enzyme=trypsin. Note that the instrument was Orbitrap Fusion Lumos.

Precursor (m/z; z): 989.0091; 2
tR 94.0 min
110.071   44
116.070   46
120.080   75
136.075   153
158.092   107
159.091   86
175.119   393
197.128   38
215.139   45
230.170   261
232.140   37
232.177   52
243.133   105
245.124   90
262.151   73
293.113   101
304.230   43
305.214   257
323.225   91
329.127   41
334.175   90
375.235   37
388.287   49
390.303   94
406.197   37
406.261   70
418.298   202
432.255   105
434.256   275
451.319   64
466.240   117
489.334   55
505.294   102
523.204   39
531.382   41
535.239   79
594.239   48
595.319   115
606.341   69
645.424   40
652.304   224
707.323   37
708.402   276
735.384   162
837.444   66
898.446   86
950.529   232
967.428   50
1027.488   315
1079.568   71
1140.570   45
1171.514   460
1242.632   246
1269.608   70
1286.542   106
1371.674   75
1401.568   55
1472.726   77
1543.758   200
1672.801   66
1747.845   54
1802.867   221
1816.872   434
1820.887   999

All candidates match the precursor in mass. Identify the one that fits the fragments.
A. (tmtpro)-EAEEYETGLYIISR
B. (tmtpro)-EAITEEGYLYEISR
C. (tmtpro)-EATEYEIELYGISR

C, which is (tmtpro)-EATEYEIELYGISR. Matched b and y ions per candidate: 8 for A, 8 for B and 21 for C.

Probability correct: 0.99
Peak assignments: immonium Y at 136.075, y1-NH3 at 158.092, y1 at 175.119, internal EI-CO at 215.139, internal EI at 243.133, y2-NH3 at 245.124, y2 at 262.151, internal EY at 293.113, cleaved tag at 305.214, internal LYG at 334.175, y3 at 375.235, internal YEI at 406.197, a1 at 406.261, y4 at 432.255, b1 at 434.256, b2 at 505.294, internal TEYE at 523.204, internal EYEI at 535.239, y5 at 595.319, b3 at 606.341, y6 at 708.402, b4 at 735.384, y7 at 837.444, b5 at 898.446, y8 at 950.529, b6 at 1027.488, y9 at 1079.568, b7 at 1140.570, y10 at 1242.632, b8 at 1269.608, y11 at 1371.674, y12 at 1472.726, y13 at 1543.758